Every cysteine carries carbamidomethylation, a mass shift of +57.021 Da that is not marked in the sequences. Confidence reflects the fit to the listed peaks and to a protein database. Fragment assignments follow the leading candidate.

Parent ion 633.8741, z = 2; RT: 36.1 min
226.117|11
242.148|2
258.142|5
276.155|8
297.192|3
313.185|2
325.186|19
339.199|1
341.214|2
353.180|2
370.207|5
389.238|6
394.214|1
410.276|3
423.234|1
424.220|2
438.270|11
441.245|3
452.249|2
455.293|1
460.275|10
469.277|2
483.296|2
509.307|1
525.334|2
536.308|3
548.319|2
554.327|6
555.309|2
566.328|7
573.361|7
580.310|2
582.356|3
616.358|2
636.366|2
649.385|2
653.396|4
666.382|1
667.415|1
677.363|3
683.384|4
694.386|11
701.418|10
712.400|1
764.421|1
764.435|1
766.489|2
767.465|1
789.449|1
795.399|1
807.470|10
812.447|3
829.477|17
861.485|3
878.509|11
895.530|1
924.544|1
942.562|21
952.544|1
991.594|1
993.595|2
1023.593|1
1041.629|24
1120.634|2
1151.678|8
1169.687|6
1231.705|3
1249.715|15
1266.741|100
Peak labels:
  276.155 y2 +EK
  389.238 y3 +I
  460.275 y4 +A
  573.361 y5 +L
  701.418 y6 +Q
  829.477 y7 +Q
  942.562 y8 +L
  1041.629 y9 +V
  1169.687 y10 +Q
  226.117 b2 +PQ
  325.186 b3 +V
  438.270 b4 +L
  566.328 b5 +Q
  694.386 b6 +Q
  807.470 b7 +L
  878.509 b8 +A
  991.594 b9 +I
  1120.634 b10 +E
  258.142 y2-H2O
  812.447 y7-NH3
  924.544 y8-H2O
  1151.678 y10-H2O
  548.319 b5-H2O
  677.363 b6-NH3
  861.485 b8-NH3
  297.192 a3
  410.276 a4
  1266.741 prec
  242.148 internal-LQ
  313.185 internal-QLA
  370.207 internal-LQQ
  441.245 internal-QQLA
  469.277 internal-QVLQ
Rank 1: PQVLQQLAIEK (confidence 99%)
Formula: C57H99N15O17; Calculated monoisotopic mass: 1265.7343 Da; Explained intensity: 80%; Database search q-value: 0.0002; From protein: Stomatin/prohibitin-related protein (CCNA_02619, A0A0H3CA87); Taxon: Caulobacter vibrioides; Neutral mass: 1265.734 Da; Stretches of unproven order: none

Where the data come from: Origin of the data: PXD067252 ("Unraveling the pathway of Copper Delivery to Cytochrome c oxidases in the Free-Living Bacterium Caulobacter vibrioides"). Sample from Caulobacter vibrioides NA1000. Recorded for this sample: strain: NA1000; material: whole cells. Digestion: trypsin. Recorded on timsTOF Pro.